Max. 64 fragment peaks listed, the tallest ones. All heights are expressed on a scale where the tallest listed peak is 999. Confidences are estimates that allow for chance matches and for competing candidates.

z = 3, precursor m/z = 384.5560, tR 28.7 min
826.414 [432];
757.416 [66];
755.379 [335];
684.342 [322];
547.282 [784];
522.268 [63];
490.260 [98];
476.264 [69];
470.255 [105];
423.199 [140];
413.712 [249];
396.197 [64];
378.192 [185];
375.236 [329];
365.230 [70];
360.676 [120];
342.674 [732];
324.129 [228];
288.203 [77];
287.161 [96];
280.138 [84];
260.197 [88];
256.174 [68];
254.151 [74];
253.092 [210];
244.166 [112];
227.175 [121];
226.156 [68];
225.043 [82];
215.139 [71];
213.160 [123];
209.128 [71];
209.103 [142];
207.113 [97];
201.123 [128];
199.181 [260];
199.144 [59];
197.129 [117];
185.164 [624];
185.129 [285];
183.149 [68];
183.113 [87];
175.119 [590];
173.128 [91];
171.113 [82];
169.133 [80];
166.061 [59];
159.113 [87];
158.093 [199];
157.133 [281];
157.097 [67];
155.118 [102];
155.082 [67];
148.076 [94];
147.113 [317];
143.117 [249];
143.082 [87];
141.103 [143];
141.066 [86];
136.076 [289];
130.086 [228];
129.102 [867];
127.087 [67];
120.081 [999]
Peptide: EINLVDAHLK
Confidence in the match: 0.80
Also possible: YGIRGFPTIK (0.10)
Observed mass: 1150.646 Da
Annotated peaks for the leading candidate: 147.113 [y1] | 260.197 [y2] | 470.255 [b4] | 684.342 [b6] | 755.379 [b7] | 129.102 [y1-H2O] | 130.086 [y1-NH3] | 215.139 [a2]

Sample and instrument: Species: Homo sapiens. Experimental condition: strain: HEK293T; material: cells; genotype: empty vector; medium: DMEM with 10% fetal bovine serum; time: 48 h after transfection. The protease used was trypsin. For these measurements the instrument was Q Exactive and fragmentation was done by HCD.